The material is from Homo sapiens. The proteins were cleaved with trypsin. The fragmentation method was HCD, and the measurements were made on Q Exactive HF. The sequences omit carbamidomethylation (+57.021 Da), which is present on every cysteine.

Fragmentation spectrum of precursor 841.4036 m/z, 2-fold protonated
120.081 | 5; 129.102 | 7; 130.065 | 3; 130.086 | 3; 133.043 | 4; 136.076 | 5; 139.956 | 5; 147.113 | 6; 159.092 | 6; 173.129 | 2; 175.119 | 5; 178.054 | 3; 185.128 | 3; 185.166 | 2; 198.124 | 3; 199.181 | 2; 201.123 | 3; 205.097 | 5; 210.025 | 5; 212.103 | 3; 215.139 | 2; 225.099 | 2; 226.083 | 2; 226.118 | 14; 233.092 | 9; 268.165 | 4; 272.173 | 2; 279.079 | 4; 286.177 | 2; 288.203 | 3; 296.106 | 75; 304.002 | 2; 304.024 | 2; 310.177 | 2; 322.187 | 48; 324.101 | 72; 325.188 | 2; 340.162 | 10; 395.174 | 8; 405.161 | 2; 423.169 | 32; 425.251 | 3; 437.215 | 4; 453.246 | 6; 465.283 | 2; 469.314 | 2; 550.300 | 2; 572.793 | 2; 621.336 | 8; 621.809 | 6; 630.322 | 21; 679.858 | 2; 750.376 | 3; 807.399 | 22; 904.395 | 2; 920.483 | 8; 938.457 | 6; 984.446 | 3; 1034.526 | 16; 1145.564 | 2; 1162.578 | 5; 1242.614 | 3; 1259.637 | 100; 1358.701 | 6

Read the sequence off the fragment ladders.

Precursor at m/z 841.4036 and 2+, hence neutral mass 1680.793 Da.

y series, C-terminal residue first, counted from water plus a proton (19.018):
y1 175.119: +156.101 = R
y2 322.187: +147.068 = F
y3 437.215: +115.028 = D
y4 550.300: +113.085 = L/I
y5 621.336: +71.036 = A
y6 750.376: +129.040 = E
y7 807.399: +57.023 = G
y8 920.483: +113.084 = L/I
y9 1034.526: +114.043 = N
y10 1162.578: +128.052 = Q
y11 1259.637: +97.059 = P
y12 1358.701: +99.064 = V
The last y ion falls 323.10 short of MH+, which corresponds to a gap that may be C(+57.02) + Y (this step gives no order)

We read the b series from the N-terminus, starting from a proton (1.007):
b2 324.101: +323.094 = a gap that may be C(+57.02) + Y (this step gives no order)
b3 423.169: +99.068 = V

The steps fix <323.094>VPQNLGEALDFR, where a mass stands for residues that they leave open. Any L could be I.

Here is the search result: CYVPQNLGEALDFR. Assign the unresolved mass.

323.094: C[+57.0215]Y, 323.094 by calculation
Whole peptide: calculated 1680.793 Da, measured 1680.793.

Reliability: secure
Interpreted peaks: imm. F = 120.081, a1 = 133.043, imm. Y = 136.076, y1 = 175.119, AL internal = 185.128, PQ-CO internal = 198.124, PQ internal = 226.118, a2 = 296.106, y2 = 322.187, b2 = 324.101, VPQ internal = 325.188, PQN internal = 340.162, a3 = 395.174, b3-H2O = 405.161, b3 = 423.169, y3 = 437.215, PQNL internal = 453.246, y4 = 550.300, y10-H2O²⁺ = 572.793, y5 = 621.336, y11-NH3²⁺ = 621.809, y11²⁺ = 630.322, y12²⁺ = 679.858, y6 = 750.376, y7 = 807.399, y8 = 920.483, y9 = 1034.526, y10-NH3 = 1145.564, y10 = 1162.578, y11-NH3 = 1242.614, y11 = 1259.637, y12 = 1358.701